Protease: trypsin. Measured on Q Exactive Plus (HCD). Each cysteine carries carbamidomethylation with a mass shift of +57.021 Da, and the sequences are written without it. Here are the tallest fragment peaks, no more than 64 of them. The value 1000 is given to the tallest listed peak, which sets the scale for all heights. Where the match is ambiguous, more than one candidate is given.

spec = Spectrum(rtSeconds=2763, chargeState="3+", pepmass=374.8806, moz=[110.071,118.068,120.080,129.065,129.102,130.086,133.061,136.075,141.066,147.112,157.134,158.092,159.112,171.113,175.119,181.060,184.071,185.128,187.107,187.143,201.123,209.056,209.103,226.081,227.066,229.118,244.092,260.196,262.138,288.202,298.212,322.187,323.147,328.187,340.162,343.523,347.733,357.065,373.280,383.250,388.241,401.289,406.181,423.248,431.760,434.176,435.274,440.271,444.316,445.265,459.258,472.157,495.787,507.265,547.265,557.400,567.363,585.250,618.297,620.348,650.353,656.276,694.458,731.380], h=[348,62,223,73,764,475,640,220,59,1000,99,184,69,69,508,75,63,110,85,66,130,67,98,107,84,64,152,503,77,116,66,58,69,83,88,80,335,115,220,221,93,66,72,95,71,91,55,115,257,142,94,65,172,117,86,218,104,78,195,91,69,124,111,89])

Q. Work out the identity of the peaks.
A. 147.112 [y1 +K], 260.196 [y2 +L], 373.280 [y3 +I], 187.143 [y3 2+], 444.316 [y4 +A], 557.400 [y5 +L], 694.458 [y6 +H], 347.733 [y6 2+], 383.250 [y7 2+ +A], 440.271 [y8 2+ +N], 244.092 [b2 +DQ], 340.162 [b6 2+], 129.102 [y1-H2O], 130.086 [y1-NH3], 431.760 [y8-NH3 2+], 495.787 [y9-NH3 2+], 226.081 [b2-H2O], 227.066 [b2-NH3], 157.134 [internal-LA-CO], 185.128 [internal-LA], 209.103 [internal-AH], 298.212 [internal-LAI], 322.187 [internal-AHL], 323.147 [internal-NAH], 110.071 [Imm-H]

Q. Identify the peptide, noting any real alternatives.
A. DQNAHLAILK
Match confidence: confident
Also possible: none

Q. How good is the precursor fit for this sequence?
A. Taking 374.8804 as the calculated m/z, the error equals +0.6 ppm.

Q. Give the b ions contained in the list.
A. b2 and b6.

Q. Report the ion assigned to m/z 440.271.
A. What appears at m/z 440.271 is y8 2+, namely the last 8 residues (NAHLAILK), charge 2+.

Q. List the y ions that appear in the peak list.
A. y1, y2, y3, y4, y5, y6, y7 and y8.